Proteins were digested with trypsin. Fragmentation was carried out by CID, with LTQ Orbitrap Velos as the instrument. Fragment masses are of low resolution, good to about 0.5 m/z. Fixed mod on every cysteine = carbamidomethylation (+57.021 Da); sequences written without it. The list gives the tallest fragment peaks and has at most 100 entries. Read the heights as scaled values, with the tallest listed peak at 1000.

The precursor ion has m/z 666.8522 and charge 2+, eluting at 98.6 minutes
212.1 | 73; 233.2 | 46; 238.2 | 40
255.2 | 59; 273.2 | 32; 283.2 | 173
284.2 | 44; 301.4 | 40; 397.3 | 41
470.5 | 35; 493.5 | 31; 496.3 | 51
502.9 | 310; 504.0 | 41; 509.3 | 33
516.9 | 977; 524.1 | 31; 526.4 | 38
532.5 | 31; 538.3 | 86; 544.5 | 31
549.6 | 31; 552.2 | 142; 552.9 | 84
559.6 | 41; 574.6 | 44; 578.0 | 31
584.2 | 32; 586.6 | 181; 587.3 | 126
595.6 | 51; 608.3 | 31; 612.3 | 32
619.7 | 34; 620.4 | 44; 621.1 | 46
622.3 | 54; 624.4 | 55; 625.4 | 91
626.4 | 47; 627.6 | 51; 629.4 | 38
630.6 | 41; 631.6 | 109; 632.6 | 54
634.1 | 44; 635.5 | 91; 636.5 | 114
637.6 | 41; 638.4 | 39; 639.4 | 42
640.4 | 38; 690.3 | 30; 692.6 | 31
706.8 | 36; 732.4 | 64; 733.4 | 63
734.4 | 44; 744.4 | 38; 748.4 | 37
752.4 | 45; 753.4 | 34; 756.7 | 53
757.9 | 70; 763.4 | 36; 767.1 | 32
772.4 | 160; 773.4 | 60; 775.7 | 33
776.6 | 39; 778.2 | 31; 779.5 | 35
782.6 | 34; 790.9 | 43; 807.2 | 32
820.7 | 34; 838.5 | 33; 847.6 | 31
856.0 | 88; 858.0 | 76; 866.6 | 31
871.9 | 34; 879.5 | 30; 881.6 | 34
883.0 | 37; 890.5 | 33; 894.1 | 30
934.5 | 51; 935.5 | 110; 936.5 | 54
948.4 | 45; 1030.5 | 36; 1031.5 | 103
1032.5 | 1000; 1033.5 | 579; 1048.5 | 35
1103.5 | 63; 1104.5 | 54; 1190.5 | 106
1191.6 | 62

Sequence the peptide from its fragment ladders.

Precursor m/z = 666.8522, charge = 2+, neutral mass = 1331.690 Da.

Stepping through the y ions from the C-terminus, beginning from water plus a proton (19.018):
y(n) 397.3: +378.3 = an open gap
y(n) 496.3: +99.0 = V
y(n) 625.4: +129.1 = E
y(n) 772.4: +147.0 = F
y(n) 935.5: +163.1 = Y
y(n) 1032.5: +97.0 = P
y(n) 1103.5: +71.0 = A
y(n) 1190.5: +87.0 = S
What remains between the final y ion and the whole peptide (MH+)? 142.2 = tentatively A + A

That gives <142.2>SAPYFEV<378.3>; these steps do not settle the rest.

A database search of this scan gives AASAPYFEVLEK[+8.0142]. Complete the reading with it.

AA weighs 142.074, for the gap of 142.2.
LEK[+8.0142] weighs 378.236, for the gap of 378.3.
Peptide mass: 1331.685 Da (calculated).

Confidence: 99%
Marked peaks: [(212.1, "b3-H2O"), (283.2, "b4-H2O"), (397.3, "y3"), (496.3, "y4"), (516.9, "y8++"), (552.2, "y9++"), (608.3, "y5-NH3"), (625.4, "y5"), (626.4, "y5 isotope"), (631.6, "y11++"), (690.3, "b7-H2O"), (772.4, "y6"), (773.4, "y6 isotope"), (935.5, "y7"), (1031.5, "b10-H2O"), (1032.5, "y8"), (1033.5, "y8 isotope"), (1103.5, "y9"), (1104.5, "y9 isotope"), (1190.5, "y10"), (1191.6, "y10 isotope")]